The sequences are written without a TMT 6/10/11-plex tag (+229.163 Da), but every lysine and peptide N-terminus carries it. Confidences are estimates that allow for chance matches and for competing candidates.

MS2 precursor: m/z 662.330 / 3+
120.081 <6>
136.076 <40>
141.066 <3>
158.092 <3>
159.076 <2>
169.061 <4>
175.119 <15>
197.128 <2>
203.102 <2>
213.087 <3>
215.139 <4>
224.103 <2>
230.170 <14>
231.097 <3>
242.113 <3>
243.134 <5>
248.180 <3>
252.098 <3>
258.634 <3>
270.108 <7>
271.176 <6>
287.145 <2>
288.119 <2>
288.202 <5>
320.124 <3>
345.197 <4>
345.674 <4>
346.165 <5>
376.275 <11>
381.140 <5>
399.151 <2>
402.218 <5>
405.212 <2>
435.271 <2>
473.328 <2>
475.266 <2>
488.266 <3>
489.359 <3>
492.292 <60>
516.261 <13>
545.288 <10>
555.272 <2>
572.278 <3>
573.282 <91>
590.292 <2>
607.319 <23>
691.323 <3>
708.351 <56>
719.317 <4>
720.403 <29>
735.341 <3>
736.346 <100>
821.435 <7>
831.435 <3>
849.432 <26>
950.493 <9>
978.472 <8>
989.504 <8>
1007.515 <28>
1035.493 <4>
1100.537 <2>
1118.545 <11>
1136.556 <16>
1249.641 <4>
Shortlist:
1. DGNGYIEGTELDGFLR (confidence 99%)
Monoisotopic mass: 1983.9741 Da; Share of listed intensity explained: 87%; Cleavages seen: 14 of 15; From protein: Calbindin-32 (Cbp53E, P41044)
Explained peaks:
- 120.081: imm F
- 136.076: imm Y
- 141.066: int. GT-H2O
- 158.092: y(1)-NH3
- 159.076: int. GT
- 175.119: y(1)
- 203.102: int. TE-CO
- 213.087: int. TE-H2O
- 215.139: int. IE-CO
- 230.170: tag ion
- 231.097: int. TE
- 243.134: int. IE
- 270.108: int. EGT-H2O
- 271.176: y(2)-NH3
- 288.119: int. EGT
- 288.202: y(2)
- 320.124: int. DGF
- 345.197: b(1)
- 402.218: b(2)
- 435.271: y(3)
- 475.266: y(4)-NH3
- 488.266: a(3)
- 492.292: y(4)
- 516.261: b(3)
- 545.288: a(4)
- 555.272: b(4)-H2O
- 573.282: b(4)
- 590.292: y(5)-NH3
- 607.319: y(5)
- 708.351: a(5)
- 719.317: b(5)-NH3
- 720.403: y(6)
- 736.346: b(5)
- 821.435: a(6)
- 849.432: b(6)
- 950.493: y(8)
- 978.472: b(7)
- 989.504: y(9)-H2O
- 1007.515: y(9)
- 1035.493: b(8)
- 1249.641: y(11)

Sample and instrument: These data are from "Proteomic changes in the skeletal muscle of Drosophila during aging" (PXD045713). Species sampled: Drosophila melanogaster. The proteins had been digested by trypsin. Spectra were acquired by HCD fragmentation; the instrument was Orbitrap Fusion.